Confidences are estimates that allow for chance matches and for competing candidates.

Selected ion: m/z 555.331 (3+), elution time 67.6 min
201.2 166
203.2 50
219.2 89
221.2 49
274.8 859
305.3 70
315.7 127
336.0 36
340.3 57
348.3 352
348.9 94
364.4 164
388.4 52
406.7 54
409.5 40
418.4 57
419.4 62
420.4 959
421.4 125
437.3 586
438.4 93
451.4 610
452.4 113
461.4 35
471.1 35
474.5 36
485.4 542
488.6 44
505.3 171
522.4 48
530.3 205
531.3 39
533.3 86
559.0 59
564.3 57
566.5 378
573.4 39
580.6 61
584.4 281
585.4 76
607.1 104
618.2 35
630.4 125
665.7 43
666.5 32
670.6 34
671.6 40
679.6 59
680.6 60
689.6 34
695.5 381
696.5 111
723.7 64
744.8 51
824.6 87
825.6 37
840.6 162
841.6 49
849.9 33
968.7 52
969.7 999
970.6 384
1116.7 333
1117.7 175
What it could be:
- (itraq8)-DIPPLEFPK(itraq8), 99%
PTMs: an iTRAQ 8-plex tag on the N-terminus and an iTRAQ 8-plex tag on K9 | Elemental formula: C65[13C]14H126N16[15N]2O20 | Explained intensity: 72% | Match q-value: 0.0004 | Source protein: Bromodomain PHD finger transcription factor (Bptf, A0A8I5ZVH2) | Location: 233-241 | Observed mass: 1662.971 Da | Order not shown by the fragments: none
Peak assignments: {"y2^2+": 274.8, "b3^2+": 315.7, "y3^2+": 348.3, "b4^2+": 364.4, "b1": 420.4, "b1 M+1": 421.4, "y1": 451.4, "y1 M+1": 452.4, "b6^2+": 485.4, "a2": 505.3, "y2-H2O": 530.3, "y2-H2O M+1": 531.3, "b2": 533.3, "b7^2+": 559.0, "y7^2+": 566.5, "b3": 630.4, "y3": 695.5, "y3 M+1": 696.5, "y4": 824.6, "y4 M+1": 825.6, "b5": 840.6, "b5 M+1": 841.6, "b6": 969.7, "b6 M+1": 970.6, "b7": 1116.7, "b7 M+1": 1117.7}

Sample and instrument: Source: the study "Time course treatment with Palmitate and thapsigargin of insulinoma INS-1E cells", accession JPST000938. Sample from Rattus rattus. The sample: material: INS-1E insulinoma cells; strain: INS-1E. Proteins were cut into peptides with trypsin. Acquired on LTQ Orbitrap Velos with CID. Fragment tolerance: 0.5 m/z.